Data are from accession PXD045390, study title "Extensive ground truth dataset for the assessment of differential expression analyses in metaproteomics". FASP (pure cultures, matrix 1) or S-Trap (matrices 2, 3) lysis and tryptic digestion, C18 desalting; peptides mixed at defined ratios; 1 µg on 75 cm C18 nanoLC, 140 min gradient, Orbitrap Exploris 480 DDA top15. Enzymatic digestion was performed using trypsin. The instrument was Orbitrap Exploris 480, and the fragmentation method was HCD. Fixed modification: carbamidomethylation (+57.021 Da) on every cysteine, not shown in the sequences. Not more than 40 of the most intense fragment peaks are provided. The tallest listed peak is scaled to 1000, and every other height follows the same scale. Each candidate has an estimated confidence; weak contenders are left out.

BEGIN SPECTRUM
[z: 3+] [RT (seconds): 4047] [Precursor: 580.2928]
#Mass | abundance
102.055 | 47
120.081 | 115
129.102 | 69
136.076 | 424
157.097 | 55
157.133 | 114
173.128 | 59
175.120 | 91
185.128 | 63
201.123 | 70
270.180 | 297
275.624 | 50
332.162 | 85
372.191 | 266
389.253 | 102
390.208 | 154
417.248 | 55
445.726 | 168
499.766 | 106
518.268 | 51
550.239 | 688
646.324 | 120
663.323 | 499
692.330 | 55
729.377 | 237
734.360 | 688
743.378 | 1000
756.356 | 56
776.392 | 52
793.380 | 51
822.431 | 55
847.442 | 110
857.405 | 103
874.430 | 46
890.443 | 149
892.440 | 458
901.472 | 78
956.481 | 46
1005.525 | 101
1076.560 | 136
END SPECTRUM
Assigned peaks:
175.12 y(1) +R
390.21 y(3) +SQ
550.24 y(4) +C
275.62 y(4) 2+
663.32 y(5) +I
332.16 y(5) 2+
734.36 y(6) +A
847.44 y(7) +L
201.12 b(2) +VT
729.38 b(7)
892.44 b(8) +Y
1005.53 b(9) +L
1076.56 b(10) +A
874.43 b(8)-H2O
173.13 a(2)
129.10 int(GV-CO)
157.10 int(GV)
157.13 int(LA-CO)
185.13 int(LA)
102.06 immonium E
136.08 immonium Y
Possible sequences:
  VTDKGVEYLAICSQR (prob. 90%)
Mods: only the fixed ones | Matched intensity: 59% | Backbone bonds with an ion: 8 of 14 | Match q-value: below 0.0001